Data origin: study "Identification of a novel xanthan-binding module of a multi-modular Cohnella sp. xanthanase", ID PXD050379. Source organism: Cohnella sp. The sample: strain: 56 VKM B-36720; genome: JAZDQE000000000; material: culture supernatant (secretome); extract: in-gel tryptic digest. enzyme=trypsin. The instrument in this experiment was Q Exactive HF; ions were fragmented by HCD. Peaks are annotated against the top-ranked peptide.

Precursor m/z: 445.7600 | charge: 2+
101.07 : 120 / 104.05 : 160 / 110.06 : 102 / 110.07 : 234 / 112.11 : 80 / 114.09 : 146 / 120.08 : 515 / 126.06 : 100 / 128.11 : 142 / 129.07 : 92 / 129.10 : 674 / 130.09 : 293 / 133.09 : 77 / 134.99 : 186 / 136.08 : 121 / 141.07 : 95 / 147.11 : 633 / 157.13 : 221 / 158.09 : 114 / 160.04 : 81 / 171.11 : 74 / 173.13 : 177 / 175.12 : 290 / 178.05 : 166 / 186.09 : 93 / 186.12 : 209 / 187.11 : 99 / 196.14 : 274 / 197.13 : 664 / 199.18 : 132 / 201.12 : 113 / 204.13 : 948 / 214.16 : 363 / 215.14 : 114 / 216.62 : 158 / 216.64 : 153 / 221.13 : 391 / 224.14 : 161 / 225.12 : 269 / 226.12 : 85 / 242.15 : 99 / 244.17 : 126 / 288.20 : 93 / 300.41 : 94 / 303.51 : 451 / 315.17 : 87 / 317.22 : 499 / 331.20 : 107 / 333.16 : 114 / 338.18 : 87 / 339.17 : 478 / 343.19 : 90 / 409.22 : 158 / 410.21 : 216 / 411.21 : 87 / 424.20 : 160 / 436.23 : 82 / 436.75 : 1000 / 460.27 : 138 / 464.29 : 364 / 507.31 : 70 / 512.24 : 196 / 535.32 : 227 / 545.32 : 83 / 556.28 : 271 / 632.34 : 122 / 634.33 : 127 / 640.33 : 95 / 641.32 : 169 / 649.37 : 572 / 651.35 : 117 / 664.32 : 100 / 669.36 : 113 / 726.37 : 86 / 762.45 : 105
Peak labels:
101.07,a1
120.08,immonium F
129.10,y1-H2O
130.09,y1-NH3
147.11,y1
158.09,internal-NA-CO
171.11,internal-LG
186.09,internal-NA
186.12,y2-H2O
187.11,y2-NH3
204.13,y2
214.16,a2
224.14,b2-H2O
225.12,b2-NH3
242.15,b2
317.22,y3
333.16,internal-NAF
338.18,b3-H2O
339.17,b3-NH3
409.22,b4-H2O
410.21,b4-NH3
436.75,parent-H2O++
464.29,y4
535.32,y5
556.28,b5-H2O
632.34,y6-NH3
649.37,y6
762.45,y7
Rank 1: QLNAFLGK
Conf.: 0.99
Mods: none; Calculated monoisotopic mass: 889.5022 Da; Mass error: +3.7 ppm; Intensity explained: 55%; Cleavages seen: 7 of 7; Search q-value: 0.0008; Protein match: ABC transporter substrate-binding protein (KB449_24350, A0ABT6TN02); Location: 530-537; Observed mass: 889.505 Da; Order not fixed by the main ion series: none